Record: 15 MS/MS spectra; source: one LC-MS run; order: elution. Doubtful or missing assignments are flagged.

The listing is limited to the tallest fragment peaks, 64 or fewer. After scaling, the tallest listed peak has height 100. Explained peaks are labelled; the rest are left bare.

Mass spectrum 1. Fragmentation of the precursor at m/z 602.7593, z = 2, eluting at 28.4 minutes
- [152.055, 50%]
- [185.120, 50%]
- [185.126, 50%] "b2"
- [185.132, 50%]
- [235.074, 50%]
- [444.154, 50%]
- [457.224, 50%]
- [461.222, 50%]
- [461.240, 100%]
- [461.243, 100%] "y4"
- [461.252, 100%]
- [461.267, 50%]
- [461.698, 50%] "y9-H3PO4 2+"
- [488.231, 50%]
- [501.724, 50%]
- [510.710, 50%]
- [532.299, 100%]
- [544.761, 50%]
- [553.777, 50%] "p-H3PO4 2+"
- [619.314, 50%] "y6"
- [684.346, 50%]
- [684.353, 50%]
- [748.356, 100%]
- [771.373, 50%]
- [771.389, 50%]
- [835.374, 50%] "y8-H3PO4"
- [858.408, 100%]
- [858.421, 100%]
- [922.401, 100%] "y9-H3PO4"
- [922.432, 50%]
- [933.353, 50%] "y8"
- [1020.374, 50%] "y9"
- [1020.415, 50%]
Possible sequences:
#1 IASS(ph)M(ox)SASQAR - medium
#2 IAS(ph)SM(ox)SASQAR - very low
#3 IASSM(ox)S(ph)ASQAR - very low
Precursor neutral mass: 1203.504 Da

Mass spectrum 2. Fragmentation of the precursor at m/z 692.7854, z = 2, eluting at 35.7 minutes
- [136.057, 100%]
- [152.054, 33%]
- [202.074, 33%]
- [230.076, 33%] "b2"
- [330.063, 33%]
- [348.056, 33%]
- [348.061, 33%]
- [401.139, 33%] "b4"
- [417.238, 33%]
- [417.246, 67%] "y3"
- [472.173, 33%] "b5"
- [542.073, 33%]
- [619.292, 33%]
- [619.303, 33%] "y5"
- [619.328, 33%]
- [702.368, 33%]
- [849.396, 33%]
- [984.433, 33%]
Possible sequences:
#1 NDGNAM(ox)M(ox)SDEIR - fairly high
Chemical formula: C51H85N17O24S2
Cleavages seen: 5 of 11
Precursor neutral mass: 1383.556 Da
Order not fixed by the main ion series: N1-D2, G3-N4, S8-D9, E10-R12

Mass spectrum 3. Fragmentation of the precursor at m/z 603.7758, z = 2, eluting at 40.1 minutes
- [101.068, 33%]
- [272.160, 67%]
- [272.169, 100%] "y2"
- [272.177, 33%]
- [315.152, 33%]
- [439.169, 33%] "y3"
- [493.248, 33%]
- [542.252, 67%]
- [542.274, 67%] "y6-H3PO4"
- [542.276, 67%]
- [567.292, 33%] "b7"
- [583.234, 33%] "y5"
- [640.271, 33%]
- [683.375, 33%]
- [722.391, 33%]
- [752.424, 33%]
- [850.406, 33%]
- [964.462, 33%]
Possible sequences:
#1 GGQGGPLGGSS(ph)PR - fairly high
Chemical formula: C45H76N17O20P
Cleavages seen: 4 of 12
Precursor neutral mass: 1205.537 Da
Order not fixed by the main ion series: G1-L7, G9-S10, P12-R13

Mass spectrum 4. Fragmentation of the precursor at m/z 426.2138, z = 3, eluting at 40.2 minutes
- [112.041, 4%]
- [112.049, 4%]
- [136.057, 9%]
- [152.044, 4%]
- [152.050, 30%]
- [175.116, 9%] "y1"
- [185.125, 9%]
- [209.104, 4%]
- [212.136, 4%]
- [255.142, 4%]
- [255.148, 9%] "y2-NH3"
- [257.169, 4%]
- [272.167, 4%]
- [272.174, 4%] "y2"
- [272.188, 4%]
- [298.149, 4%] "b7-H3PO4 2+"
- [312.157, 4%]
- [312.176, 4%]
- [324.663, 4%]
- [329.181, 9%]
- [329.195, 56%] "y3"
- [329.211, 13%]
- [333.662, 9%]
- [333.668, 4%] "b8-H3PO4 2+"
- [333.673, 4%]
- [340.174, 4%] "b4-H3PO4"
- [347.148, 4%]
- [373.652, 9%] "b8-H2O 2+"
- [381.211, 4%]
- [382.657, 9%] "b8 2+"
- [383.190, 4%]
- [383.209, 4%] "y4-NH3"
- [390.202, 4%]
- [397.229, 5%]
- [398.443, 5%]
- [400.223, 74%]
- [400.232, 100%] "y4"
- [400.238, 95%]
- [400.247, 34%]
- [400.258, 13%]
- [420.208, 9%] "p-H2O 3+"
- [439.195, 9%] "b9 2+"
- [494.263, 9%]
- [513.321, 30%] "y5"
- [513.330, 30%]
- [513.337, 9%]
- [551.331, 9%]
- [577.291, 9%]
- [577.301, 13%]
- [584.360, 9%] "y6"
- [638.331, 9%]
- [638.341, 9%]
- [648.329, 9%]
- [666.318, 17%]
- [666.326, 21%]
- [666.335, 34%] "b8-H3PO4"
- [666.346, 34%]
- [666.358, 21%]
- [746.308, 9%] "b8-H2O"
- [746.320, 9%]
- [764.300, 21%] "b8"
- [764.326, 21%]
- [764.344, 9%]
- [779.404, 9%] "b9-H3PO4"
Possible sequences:
#1 GGS(ph)RPGTAIAGPR - fairly high
#2 GGSRPGT(ph)AIAGPR - very low
Chemical formula: C49H86N19O19P
Cleavages seen: 6 of 12
Precursor neutral mass: 1275.620 Da
Order not fixed by the main ion series: G1-T7

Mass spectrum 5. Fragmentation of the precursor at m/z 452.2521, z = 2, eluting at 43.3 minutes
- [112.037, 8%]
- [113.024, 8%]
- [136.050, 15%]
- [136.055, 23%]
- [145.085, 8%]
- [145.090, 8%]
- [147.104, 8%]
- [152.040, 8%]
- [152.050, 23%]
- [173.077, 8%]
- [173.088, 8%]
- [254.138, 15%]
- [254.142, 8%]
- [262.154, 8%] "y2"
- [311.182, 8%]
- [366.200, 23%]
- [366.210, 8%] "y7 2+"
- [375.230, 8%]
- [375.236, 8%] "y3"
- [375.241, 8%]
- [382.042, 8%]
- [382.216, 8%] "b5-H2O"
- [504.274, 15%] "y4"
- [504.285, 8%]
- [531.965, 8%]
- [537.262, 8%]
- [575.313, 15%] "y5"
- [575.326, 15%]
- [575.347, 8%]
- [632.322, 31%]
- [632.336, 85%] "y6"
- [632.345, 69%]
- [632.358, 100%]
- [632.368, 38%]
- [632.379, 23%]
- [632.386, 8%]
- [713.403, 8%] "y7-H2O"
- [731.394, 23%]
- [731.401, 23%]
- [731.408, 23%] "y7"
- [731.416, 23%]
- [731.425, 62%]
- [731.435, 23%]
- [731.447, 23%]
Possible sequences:
#1 ATVGAELSR - high
Chemical formula: C37H66N12O14
Cleavages seen: 6 of 8
Precursor neutral mass: 902.490 Da
Order not fixed by the main ion series: A1-T2, S8-R9

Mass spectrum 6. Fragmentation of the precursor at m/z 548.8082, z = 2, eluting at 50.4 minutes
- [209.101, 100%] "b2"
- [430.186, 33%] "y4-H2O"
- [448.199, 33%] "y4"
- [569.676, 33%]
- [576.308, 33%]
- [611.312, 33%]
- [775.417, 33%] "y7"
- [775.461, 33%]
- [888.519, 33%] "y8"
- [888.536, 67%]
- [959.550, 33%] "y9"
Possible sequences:
#1 HAILTIEGDK - fairly high
Chemical formula: C48H81N13O16
Cleavages seen: 4 of 9
Precursor neutral mass: 1095.602 Da
Order not fixed by the main ion series: L4-I6, E7-K10

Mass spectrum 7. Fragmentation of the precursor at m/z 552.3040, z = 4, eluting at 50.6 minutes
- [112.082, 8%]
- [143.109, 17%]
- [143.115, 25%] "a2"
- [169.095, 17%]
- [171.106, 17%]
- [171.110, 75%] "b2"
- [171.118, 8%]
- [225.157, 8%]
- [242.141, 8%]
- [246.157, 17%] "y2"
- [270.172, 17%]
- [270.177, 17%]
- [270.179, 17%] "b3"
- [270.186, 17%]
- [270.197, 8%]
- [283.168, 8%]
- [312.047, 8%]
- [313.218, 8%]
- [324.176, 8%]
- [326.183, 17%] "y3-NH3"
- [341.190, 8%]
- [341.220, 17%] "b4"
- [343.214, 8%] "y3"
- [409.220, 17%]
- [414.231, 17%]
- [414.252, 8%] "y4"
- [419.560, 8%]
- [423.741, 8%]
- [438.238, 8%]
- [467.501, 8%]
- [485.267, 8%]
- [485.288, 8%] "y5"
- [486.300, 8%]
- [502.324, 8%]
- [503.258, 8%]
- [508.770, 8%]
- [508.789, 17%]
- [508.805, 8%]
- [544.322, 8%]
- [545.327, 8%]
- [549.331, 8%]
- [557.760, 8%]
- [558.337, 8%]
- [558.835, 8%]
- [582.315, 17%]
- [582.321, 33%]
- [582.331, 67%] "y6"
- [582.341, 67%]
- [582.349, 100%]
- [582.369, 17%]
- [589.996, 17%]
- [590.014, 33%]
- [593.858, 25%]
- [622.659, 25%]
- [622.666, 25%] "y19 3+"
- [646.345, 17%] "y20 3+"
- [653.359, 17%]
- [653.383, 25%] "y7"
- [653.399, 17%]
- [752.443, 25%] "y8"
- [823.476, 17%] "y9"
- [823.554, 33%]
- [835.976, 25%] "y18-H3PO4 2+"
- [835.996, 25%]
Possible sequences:
#1 VAVAPPSRPGS(ph)GKVAVAPAAPAR - low
#2 VAVAPPS(ph)RPGSGKVAVAPAAPAR - low
Precursor neutral mass: 2205.187 Da

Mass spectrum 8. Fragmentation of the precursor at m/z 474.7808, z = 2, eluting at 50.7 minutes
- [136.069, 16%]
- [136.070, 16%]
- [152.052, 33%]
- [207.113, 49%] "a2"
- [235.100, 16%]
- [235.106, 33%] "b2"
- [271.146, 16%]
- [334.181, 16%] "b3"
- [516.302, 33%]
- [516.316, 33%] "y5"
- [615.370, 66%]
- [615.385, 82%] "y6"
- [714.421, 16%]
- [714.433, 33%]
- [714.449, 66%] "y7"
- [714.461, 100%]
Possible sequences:
#1 AYVVVNGVK - fairly high
Chemical formula: C44H73N11O12
Cleavages seen: 3 of 8
Precursor neutral mass: 947.547 Da
Order not fixed by the main ion series: A1-Y2, V5-K9

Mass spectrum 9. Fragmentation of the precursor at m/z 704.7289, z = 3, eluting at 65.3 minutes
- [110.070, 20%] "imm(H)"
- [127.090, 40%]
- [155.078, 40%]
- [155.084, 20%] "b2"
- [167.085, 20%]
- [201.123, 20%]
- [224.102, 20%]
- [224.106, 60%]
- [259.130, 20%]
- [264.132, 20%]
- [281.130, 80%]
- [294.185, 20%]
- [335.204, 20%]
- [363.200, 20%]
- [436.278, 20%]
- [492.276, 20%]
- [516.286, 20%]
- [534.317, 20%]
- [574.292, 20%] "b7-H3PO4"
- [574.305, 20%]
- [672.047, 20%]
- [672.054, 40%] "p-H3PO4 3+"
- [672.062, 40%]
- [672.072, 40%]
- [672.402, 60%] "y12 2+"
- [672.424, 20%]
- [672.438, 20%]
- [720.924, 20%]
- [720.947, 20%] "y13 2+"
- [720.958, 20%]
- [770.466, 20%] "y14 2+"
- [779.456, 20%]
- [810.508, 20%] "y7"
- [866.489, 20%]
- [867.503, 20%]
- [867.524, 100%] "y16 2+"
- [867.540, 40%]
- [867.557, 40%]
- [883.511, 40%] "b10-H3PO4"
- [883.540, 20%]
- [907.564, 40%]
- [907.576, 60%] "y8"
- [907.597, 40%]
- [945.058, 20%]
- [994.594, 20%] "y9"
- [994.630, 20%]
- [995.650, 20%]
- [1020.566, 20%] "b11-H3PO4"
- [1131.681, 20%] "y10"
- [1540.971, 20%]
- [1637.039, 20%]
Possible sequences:
#1 GPGS(ph)PPVPVLHSPPRPLTVK - fairly high
Chemical formula: C94H155N26O27P
Cleavages seen: 9 of 19
Precursor neutral mass: 2111.165 Da
Order not fixed by the main ion series: G1-P2, G3-S4, V9-L10, P14-K20

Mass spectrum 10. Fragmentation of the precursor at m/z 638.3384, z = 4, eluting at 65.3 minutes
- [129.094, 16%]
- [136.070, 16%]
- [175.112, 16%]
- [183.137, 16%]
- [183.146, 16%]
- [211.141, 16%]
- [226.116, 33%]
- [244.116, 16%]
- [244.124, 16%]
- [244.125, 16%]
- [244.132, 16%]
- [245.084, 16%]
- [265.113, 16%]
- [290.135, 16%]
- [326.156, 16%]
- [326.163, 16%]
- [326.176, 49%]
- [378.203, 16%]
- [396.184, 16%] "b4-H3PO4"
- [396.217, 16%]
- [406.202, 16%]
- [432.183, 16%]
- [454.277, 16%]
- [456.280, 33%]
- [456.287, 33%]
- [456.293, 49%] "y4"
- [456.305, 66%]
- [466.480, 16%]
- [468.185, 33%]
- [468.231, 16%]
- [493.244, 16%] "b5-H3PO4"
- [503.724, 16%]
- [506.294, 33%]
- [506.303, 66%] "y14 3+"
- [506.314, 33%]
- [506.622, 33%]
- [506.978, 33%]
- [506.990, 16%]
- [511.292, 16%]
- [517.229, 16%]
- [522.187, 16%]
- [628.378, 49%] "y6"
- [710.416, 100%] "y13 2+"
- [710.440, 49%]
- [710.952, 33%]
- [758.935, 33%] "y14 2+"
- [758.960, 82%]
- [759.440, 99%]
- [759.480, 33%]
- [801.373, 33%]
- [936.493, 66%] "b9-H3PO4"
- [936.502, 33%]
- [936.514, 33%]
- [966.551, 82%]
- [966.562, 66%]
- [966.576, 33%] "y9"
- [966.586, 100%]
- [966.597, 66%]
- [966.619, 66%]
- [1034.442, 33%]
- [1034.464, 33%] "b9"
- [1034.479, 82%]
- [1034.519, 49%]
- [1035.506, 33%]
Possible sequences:
#1 T(ph)PQSPKTDVPPLDKPLQTAPALR - low
#2 TPQS(ph)PKTDVPPLDKPLQTAPALR - very low
Precursor neutral mass: 2549.324 Da

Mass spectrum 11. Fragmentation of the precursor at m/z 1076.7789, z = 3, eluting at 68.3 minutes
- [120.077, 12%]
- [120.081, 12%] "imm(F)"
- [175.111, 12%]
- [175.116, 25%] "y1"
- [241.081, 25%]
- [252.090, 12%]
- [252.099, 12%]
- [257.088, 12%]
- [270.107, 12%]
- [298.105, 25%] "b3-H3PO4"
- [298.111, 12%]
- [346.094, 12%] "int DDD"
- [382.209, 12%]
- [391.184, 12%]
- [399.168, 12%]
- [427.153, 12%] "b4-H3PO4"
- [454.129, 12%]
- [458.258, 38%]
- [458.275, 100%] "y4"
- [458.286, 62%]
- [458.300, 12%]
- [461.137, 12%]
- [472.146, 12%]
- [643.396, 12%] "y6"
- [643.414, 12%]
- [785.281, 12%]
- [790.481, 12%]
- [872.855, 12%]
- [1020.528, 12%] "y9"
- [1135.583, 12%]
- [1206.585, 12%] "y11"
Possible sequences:
#1 (ac)-AS(ph)DEEDNM(ox)KDLFGSDDDADDDFGKPSVR - medium
#2 (ac)-ASDEEDNM(ox)KDLFGS(ph)DDDADDDFGKPSVR - very low
Precursor neutral mass: 3227.315 Da

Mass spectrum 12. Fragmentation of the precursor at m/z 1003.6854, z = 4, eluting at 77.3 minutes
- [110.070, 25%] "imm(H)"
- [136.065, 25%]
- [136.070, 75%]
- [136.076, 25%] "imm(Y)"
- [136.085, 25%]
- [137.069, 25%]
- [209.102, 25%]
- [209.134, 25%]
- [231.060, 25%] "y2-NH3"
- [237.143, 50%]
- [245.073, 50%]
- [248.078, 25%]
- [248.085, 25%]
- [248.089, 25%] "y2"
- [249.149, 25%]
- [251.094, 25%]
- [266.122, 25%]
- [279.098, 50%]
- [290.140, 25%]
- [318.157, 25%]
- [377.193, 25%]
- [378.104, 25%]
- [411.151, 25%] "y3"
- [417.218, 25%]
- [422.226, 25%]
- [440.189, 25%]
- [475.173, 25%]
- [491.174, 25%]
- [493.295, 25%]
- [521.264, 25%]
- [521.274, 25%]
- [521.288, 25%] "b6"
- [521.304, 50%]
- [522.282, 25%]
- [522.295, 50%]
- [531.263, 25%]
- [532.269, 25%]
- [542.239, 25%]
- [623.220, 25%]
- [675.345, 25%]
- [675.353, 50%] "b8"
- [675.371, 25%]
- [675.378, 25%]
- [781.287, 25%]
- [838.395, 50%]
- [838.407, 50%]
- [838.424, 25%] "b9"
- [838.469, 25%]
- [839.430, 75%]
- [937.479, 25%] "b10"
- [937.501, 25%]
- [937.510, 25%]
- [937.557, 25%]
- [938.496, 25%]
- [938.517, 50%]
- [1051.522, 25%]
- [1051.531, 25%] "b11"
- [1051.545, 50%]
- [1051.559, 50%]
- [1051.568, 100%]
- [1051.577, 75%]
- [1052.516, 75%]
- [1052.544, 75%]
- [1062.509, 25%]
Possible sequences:
#1 HVGVGAPGYVNPVETDEYIDDAM(ox)DNM(ox)YDEGSLDYND - low
Precursor neutral mass: 4010.712 Da

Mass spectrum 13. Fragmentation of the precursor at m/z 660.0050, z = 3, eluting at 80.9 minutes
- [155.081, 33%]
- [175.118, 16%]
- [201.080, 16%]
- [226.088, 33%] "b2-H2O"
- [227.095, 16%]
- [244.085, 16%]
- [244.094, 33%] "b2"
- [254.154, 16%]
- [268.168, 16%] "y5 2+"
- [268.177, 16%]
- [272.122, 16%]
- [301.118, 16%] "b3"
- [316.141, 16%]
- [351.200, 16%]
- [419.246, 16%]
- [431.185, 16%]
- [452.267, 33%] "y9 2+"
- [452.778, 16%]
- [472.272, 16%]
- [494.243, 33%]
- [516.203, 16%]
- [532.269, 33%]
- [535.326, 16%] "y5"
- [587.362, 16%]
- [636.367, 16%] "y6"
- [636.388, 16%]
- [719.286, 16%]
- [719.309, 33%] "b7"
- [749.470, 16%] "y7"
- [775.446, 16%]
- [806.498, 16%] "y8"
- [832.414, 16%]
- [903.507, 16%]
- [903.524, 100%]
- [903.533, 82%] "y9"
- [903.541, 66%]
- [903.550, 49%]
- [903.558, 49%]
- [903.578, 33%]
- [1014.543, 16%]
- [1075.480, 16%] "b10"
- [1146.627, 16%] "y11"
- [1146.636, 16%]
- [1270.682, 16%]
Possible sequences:
#1 DQGFAEAINEPGLTFVAAK - fairly high
Chemical formula: C89H136N22O29
Cleavages seen: 9 of 18
Precursor neutral mass: 1976.993 Da
Order not fixed by the main ion series: D1-Q2, F4-A7, N9-E10, F15-K19

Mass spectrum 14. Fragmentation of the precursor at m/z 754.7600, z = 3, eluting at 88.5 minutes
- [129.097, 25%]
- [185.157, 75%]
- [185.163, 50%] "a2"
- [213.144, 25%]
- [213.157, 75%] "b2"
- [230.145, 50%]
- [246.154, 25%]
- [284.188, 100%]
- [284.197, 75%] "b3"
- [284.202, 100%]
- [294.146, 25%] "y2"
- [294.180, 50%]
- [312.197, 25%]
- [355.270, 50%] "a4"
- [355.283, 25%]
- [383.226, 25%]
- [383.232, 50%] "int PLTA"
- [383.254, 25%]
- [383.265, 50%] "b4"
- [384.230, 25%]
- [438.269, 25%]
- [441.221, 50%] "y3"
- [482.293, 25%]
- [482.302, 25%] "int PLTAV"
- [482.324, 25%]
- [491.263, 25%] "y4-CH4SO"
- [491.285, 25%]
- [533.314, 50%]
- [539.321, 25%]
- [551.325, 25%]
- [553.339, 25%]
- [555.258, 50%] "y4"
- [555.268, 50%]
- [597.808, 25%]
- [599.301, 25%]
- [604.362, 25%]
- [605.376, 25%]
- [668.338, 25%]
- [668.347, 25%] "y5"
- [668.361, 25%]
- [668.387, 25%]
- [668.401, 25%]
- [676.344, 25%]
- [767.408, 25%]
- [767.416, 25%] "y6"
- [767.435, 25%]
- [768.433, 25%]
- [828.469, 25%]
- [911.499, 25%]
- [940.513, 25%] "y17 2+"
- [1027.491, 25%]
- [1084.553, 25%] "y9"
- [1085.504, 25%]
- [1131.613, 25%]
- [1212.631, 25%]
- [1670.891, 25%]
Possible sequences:
#1 VLAVPLTAVSVQDTTVLNFM(ox)K - fairly high
Chemical formula: C102H172N24O31S
Cleavages seen: 9 of 20
Precursor neutral mass: 2261.258 Da
Order not fixed by the main ion series: V1-L2, P5-Q12, D13-T15, M20-K21

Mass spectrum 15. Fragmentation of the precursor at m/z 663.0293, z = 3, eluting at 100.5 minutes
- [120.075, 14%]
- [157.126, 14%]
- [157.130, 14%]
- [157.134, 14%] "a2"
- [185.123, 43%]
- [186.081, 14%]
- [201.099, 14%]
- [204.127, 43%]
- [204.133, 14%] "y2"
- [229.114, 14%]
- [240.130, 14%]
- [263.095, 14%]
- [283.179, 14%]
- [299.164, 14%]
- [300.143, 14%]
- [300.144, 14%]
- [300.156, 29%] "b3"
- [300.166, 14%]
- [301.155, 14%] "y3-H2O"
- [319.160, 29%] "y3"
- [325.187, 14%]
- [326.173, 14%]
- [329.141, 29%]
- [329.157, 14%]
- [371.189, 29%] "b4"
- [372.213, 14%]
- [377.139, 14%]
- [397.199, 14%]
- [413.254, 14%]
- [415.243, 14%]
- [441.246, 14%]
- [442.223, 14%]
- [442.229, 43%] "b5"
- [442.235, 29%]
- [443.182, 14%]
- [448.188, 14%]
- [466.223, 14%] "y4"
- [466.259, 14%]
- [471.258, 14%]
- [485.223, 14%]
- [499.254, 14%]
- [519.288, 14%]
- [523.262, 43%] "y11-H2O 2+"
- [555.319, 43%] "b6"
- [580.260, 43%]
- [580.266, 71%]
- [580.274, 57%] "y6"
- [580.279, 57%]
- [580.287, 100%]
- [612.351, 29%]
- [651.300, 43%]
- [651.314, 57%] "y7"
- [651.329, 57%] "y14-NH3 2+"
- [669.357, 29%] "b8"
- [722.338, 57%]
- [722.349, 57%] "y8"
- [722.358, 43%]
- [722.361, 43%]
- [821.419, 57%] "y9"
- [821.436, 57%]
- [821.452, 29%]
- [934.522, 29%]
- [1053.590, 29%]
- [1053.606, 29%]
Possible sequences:
#1 ALDAALGGALAEIVAAGGFDGK - high
Chemical formula: C88H143N23O29
Cleavages seen: 12 of 21
Precursor neutral mass: 1986.066 Da
Order not fixed by the main ion series: A1-D3, A9-I13, G21-K22

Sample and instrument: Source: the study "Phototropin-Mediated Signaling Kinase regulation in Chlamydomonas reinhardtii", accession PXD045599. Organism(s): Chlamydomonas reinhardtii. Peptides were generated by digestion with trypsin. The instrument was TripleTOF 5600.